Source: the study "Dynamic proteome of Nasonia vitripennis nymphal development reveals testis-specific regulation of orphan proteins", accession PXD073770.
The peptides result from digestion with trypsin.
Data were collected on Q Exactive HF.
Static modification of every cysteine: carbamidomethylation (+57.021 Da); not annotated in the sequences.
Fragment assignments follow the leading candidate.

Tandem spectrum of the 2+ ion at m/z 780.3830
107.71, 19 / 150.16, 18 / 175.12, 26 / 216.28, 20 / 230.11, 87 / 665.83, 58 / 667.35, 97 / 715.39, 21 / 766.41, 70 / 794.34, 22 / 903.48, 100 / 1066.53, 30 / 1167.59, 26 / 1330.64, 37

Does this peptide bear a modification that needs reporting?
No, nothing to report.

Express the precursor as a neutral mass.
1558.751 Da [(m/z − 1.00728) × 2].

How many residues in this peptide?
Peptide length = 12 residues.

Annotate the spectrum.
y1 175.12
y5 667.35
y6 766.41
y7 903.48
y8 1066.53
y9 1167.59
y10 1330.64
y10++ 665.83
b2 230.11
b6 794.34

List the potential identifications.
#1 TQYTYHVYSNKR | near certain

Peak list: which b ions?
b2 and b6.

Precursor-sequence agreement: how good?
The theoretical value, m/z 780.3837, yields a relative error of -0.9 ppm.